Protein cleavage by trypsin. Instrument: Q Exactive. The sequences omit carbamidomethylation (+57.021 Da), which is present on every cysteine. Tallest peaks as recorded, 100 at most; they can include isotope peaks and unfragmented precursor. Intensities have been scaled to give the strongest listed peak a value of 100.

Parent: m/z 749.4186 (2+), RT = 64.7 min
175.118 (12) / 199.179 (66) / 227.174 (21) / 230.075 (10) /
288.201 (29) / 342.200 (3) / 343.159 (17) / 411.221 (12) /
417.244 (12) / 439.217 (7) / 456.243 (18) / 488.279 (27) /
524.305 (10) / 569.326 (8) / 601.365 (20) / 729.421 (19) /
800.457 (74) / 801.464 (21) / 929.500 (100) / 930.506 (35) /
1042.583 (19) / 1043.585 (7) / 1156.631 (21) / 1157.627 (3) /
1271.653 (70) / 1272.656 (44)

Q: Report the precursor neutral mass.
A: The neutral mass is 1496.823 Da, from (m/z − 1.00728) × 2.

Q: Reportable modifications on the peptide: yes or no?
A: No, none to report.

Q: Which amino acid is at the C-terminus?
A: The residue is arginine (R).

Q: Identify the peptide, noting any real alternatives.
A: LIDNLEAQLAEIR
Confidence: 99%
Alternative assignments: none

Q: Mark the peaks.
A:
* 175.12 = y1
* 288.20 = y2
* 417.24 = y3
* 488.28 = y4
* 601.37 = y5
* 729.42 = y6
* 800.46 = y7
* 929.50 = y8
* 1042.58 = y9
* 1156.63 = y10
* 1271.65 = y11
* 227.17 = b2
* 342.20 = b3
* 456.24 = b4
* 569.33 = b5
* 439.22 = b4-NH3
* 199.18 = a2
* 230.08 = internal-DN
* 343.16 = internal-IDN
* 801.46 = y7 M+1
* 930.51 = y8 M+1
* 1043.59 = y9 M+1
* 1157.63 = y10 M+1
* 1272.66 = y11 M+1